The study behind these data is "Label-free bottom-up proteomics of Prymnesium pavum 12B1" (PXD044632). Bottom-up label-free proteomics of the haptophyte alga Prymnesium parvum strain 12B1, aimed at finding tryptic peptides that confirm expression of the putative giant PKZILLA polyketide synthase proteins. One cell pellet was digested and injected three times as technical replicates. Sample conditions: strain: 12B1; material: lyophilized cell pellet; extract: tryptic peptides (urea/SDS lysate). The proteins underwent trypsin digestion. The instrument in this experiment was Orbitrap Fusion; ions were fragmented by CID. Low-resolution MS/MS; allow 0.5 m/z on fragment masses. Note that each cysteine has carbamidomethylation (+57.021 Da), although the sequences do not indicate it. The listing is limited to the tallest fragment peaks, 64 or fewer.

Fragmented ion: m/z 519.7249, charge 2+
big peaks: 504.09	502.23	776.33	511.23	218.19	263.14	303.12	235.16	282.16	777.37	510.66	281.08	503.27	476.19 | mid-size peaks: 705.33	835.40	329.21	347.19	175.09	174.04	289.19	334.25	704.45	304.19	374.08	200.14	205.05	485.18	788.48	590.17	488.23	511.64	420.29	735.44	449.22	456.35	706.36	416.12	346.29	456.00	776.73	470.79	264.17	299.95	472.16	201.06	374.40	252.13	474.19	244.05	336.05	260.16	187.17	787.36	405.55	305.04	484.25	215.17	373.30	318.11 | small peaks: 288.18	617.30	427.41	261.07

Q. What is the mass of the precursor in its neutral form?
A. 1037.435 Da, i.e. (m/z − 1.00728) × 2.

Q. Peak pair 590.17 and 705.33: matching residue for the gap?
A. Here the gap is 115.16, a match for aspartate (D) with its residue mass of 115.03.

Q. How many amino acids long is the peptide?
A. It has 9 residues.

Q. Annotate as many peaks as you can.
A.
y(7) 776.33
b(2) 263.14
a(2) 235.16
parent-H2O++ 510.66
y(6) 705.33
y(1) 175.09
b(3) 334.25
y(2) 304.19
y(5) 590.17
b(5)-H2O 488.23
b(7) 735.44
b(4) 449.22
y(6) isotope 706.36

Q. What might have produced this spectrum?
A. VYADGNDER
Confidence: 95%

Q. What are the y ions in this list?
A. y1, y2, y5, y6 and y7.

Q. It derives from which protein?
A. Uncharacterized protein (AB1Y20_001367, A0AB34K8G7), residues 57 to 65.